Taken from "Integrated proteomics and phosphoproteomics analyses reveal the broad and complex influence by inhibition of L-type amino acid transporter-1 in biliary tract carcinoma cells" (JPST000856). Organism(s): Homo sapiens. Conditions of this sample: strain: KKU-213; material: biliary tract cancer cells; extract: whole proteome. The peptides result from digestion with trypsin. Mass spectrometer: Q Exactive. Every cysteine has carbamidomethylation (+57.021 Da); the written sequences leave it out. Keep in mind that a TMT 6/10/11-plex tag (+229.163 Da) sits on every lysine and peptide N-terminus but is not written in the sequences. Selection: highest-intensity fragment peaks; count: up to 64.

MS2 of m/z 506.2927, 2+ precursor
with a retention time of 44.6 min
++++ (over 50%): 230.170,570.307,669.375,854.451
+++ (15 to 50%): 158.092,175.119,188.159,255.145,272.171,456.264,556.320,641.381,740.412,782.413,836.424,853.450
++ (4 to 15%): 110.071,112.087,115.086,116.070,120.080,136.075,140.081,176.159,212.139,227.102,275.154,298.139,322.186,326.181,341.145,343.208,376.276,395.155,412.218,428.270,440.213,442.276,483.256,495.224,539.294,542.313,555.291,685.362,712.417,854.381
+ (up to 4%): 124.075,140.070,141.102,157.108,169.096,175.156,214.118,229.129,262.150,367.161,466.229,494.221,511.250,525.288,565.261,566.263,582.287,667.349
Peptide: PENVAPR (confident)
Elemental formula: C41[13C]4H75N12[15N]O13
Theoretical neutral mass: 1010.5712 Da
Precursor error: -0.3 ppm
Explained intensity: 60%
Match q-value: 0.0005
Observed mass: 1010.571 Da
Fragment matches: {"imm. R-17": 112.09, "AP-28 internal": 141.10, "y1-18": 157.11, "y1-17": 158.09, "AP internal": 169.10, "y1": 175.12, "NV internal": 214.12, "cleaved tag": 230.17, "y2-17": 255.15, "y2": 272.17, "y3-17": 326.18, "y3": 343.21, "a2": 428.27, "y4": 442.28, "b2": 456.26, "y5-17": 539.29, "a3": 542.31, "y5": 556.32, "b3": 570.31, "a4": 641.38, "y6-18": 667.35, "b4": 669.38, "y6": 685.36, "a5": 712.42, "b5": 740.41}